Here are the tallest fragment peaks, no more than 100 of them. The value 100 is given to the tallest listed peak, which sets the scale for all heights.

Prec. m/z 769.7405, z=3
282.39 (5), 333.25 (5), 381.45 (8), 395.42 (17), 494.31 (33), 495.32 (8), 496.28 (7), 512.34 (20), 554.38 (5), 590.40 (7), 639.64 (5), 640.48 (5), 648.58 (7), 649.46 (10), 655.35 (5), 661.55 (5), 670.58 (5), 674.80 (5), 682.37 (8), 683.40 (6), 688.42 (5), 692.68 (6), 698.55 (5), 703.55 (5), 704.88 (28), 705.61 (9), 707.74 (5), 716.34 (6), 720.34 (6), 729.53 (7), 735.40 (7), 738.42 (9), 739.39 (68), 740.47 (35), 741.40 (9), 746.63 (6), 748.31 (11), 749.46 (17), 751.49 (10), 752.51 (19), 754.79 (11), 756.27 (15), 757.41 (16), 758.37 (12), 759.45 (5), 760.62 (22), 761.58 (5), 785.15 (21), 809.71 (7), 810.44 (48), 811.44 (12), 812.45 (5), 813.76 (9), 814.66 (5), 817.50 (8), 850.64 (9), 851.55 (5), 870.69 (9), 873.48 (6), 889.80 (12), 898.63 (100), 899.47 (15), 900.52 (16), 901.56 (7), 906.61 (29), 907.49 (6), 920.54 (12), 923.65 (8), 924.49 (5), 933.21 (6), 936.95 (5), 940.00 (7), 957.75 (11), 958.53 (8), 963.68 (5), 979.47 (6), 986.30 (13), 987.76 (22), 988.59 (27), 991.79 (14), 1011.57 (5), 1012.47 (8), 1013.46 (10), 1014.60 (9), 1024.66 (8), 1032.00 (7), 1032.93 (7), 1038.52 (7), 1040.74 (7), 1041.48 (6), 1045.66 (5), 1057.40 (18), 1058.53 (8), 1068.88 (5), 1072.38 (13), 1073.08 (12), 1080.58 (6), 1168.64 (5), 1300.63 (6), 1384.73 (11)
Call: LIVSVPTSNSGITDIAGN[Deamidated]AYSVK 95%
Mods: deamidation on N18; Chemical formula: C101H167N25O36; Monoisotopic mass: 2306.2006 Da; Precursor mass error: -0.4 ppm; Matched intensity: 43%; Backbone bonds with an ion: 12 of 22
Ion assignments:
- y3, 333.25
- y6, 682.37
- y7, 739.39
- y8, 810.44
- y9, 923.65
- y10, 1038.52
- y13++, 655.35
- y15++, 756.27
- y18++, 898.63
- y20++, 991.79
- b5, 512.34
- b12, 1168.64
- b14, 1384.73
- b15++, 749.46
- b16++, 785.15
- b17++, 813.76
- b19++, 906.61
- b4-H2O, 395.42
- b5-H2O, 494.31
- b5-H2O 13C, 495.32
- y7 13C, 740.47
- y8 13C, 811.44
- y9 13C, 924.49

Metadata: Species listed for the study: Bathymodiolus thermophilus and Bathymodiolus azoricus. Experimental condition: material: gill tissue. Enzymatic digestion was performed using trypsin. MS2 resolution: low (0.5 m/z tolerance).